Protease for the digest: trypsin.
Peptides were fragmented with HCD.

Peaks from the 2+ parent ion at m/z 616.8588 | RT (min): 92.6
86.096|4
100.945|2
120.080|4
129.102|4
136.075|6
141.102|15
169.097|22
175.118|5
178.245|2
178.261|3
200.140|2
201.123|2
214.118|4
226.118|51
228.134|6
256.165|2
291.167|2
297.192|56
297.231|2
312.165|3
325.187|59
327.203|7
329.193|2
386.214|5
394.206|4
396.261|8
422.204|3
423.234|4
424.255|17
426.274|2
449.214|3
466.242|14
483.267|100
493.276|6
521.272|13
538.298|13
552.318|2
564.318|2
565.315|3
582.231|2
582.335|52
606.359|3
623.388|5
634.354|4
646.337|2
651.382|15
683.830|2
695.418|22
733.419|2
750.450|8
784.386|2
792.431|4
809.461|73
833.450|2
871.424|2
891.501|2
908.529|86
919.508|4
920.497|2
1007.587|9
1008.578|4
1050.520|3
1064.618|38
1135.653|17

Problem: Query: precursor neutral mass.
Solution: In daltons, 1231.703, from (m/z − 1.00728) × 2.

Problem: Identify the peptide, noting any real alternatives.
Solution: PAGVVNIVPGPGR
Confidence: 99%
Competing matches: none

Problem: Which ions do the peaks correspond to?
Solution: immonium L/I (86.096) | a2 (141.102) | b2 (169.097) | y1 (175.118) | internal NI-CO (200.140) | internal VN (214.118) | b3 (226.118) | internal NI (228.134) | internal GVV (256.165) | a4 (297.192) | y3-NH3 (312.165) | b4 (325.187) | internal VNI (327.203) | y3 (329.193) | y4 (386.214) | a5 (396.261) | b5 (424.255) | internal VVNI (426.274) | y5-NH3 (466.242) | y5 (483.267) | b6-NH3 (521.272) | b6 (538.298) | y6 (582.335) | a7 (623.388) | b7-NH3 (634.354) | b7 (651.382) | y7 (695.418) | b8-NH3 (733.419) | b8 (750.450) | y8-NH3 (792.431) | y8 (809.461) | y9-NH3 (891.501) | y9 (908.529) | y11 (1064.618) | y12 (1135.653)

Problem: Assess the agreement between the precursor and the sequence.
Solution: The deviation from the calculated m/z of 616.8591 is -0.5 ppm.

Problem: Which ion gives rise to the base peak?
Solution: m/z 483.267 is assigned as y5, that is, the last 5 residues (PGPGR), charge 1+.